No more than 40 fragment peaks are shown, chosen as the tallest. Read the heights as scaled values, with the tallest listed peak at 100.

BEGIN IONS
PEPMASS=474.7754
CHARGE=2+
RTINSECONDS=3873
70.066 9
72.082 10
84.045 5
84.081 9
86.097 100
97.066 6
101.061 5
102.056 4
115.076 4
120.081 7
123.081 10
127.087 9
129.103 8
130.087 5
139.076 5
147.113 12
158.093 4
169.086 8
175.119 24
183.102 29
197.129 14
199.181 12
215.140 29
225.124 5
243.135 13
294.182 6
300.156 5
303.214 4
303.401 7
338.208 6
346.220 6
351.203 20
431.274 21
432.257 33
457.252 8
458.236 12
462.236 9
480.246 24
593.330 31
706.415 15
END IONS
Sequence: ELIIEGFK
Probability correct: 0.99
Molecular formula: C45H73N9O13
Calculated monoisotopic mass: 947.5328 Da
Error: +3.6 ppm
Bonds covered: 6 of 7
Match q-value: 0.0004
From protein: Elongation factor 2 (fusA, Q6LXI2)
Protein positions: 565-572
Protein's organism: Methanococcus maripaludis
Measured neutral mass: 947.536 Da
Explained peaks:
ion	m/z
y1	147.113
y2	294.182
y3	351.203
y4	480.246
y5	593.330
y6	706.415
b2	243.135
y1-H2O	129.103
y1-NH3	130.087
y4-H2O	462.236
b2-H2O	225.124
b3-H2O	338.208
a1	102.056
a2	215.140
internal-IEG	300.156
immonium E-H2O	84.045
immonium K-NH3	84.081
immonium L/I	86.097
immonium F	120.081

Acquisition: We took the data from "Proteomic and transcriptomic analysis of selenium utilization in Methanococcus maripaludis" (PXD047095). The sample was sourced from Methanococcus maripaludis. The study asks which genes and proteins of the methanogenic archaeon Methanococcus maripaludis respond to selenium supply. Five replicate cultures grown with selenite (culture 0) were serially passaged eight times in selenium-free medium (cultures 1 to 8), and the proteome and transcriptome of selenium-adequate and selenium-depleted cells were compared. Selenium sources and putative transporter mutants were further tested with a reporter strain. Recorded for this sample: strain: JJ (DSM 2067); genome: CP026606; material: cells; medium: McSe medium. Proteins were proteolysed with trypsin. Instrument: Q Exactive (fragmentation by HCD).